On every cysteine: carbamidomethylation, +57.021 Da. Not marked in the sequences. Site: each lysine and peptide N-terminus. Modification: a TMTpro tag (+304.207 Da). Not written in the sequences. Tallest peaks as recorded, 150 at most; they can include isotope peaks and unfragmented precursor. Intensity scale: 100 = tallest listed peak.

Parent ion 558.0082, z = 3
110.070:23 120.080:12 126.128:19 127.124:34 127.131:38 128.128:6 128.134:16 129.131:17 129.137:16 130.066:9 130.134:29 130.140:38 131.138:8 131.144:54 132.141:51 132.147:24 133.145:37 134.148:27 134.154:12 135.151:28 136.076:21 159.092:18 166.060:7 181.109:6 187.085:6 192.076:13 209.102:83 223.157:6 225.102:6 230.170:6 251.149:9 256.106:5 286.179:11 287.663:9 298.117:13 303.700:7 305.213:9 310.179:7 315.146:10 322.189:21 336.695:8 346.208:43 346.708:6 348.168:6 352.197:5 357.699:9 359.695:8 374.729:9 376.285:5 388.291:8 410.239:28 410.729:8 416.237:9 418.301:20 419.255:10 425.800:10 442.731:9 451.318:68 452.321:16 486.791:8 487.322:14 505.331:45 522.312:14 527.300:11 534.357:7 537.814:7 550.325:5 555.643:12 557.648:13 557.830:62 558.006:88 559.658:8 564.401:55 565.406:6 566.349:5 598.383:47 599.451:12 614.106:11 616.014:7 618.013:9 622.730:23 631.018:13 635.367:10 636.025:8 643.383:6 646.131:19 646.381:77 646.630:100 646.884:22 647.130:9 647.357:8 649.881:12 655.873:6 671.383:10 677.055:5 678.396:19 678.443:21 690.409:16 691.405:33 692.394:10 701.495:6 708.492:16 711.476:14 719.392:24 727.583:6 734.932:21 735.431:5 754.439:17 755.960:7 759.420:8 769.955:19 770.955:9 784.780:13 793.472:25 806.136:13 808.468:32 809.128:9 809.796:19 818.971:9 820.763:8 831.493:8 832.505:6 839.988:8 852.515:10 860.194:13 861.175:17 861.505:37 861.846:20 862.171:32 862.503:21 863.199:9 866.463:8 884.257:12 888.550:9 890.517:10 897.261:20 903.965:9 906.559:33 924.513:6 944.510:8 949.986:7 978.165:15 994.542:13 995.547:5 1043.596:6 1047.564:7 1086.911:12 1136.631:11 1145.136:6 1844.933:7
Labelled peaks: 451.318 y1 +K, 598.383 y2 +F, 711.476 y3 +I, 418.301 b1 +I, 505.331 b2 +S, 691.405 b3 +W, 890.517 b5 +QA, 487.322 b2-H2O, 944.510 b6-NH3, 558.006 parent(3+), 120.080 imm(F), 159.092 imm(W), 305.213 whole tag, 126.128 reporter, 127.124 reporter, 127.131 reporter, 128.128 reporter, 128.134 reporter, 129.131 reporter, 129.137 reporter, 130.134 reporter, 130.140 reporter, 131.138 reporter, 131.144 reporter, 132.141 reporter, 132.147 reporter, 133.145 reporter, 134.148 reporter, 134.154 reporter, 135.151 reporter, 452.321 y1 13C
First choice: ISWQAAIFK
Confidence: 0.99
Close rivals: -
Mods: only the fixed ones; Chemical formula: C68[13C]14H128N14[15N]4O18; Mass error: +1.4 ppm; Explained intensity: 33%; Backbone bonds with an ion: 7 of 8; Order not fixed by the main ion series: Q4-A5

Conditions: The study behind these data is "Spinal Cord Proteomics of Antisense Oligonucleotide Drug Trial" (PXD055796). The sample originates from Homo sapiens. Recorded for this sample: run type: fraction series; material: spinal cord tissue; extract: high-pH reversed-phase peptide fraction; fraction: 43. Protease used: trypsin. Instrument = Orbitrap Astral; fragmentation = HCD.